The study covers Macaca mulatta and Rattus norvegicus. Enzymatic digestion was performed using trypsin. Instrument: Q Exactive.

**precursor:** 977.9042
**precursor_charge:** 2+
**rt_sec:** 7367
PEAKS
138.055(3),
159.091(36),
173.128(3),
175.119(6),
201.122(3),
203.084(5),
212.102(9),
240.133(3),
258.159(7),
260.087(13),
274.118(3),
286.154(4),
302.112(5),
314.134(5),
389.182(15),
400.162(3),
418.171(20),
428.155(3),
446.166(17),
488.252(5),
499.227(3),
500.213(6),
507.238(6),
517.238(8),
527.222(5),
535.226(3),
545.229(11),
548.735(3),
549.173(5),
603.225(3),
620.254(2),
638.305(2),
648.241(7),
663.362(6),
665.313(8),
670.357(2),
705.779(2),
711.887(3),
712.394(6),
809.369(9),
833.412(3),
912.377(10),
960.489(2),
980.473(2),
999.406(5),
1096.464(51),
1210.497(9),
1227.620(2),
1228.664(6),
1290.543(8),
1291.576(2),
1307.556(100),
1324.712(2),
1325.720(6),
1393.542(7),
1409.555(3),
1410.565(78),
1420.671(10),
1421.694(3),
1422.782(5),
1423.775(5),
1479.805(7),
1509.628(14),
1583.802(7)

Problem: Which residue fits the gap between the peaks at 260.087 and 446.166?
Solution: Between the peaks lies a gap of 186.079, matching tryptophan (W), for which the residue mass is 186.079.

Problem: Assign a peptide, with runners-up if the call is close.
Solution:
1) SGDWVCPNPSCGNMNFAR, firm

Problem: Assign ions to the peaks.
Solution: 159.09 is imm. W, 175.12 is y1, 203.08 is int VC, 212.10 is int PN, 258.16 is int WV-CO, 260.09 is b3, 274.12 is int DW-CO, 286.15 is int WV, 302.11 is int DW, 418.17 is a4, 428.16 is b4-H2O, 446.17 is b4, 500.21 is y9²⁺, 517.24 is a5, 527.22 is b5-H2O, 545.23 is b5, 548.74 is y10²⁺, 638.31 is y5, 648.24 is b6, 705.78 is y13²⁺, 809.37 is y7, 912.38 is y8, 999.41 is y9, 1096.46 is y10, 1210.50 is y11, 1290.54 is y12-NH3, 1307.56 is y12, 1393.54 is y13-NH3, 1410.57 is y13, 1509.63 is y14

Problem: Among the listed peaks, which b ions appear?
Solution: b3, b4, b5 and b6.

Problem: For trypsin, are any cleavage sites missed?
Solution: No.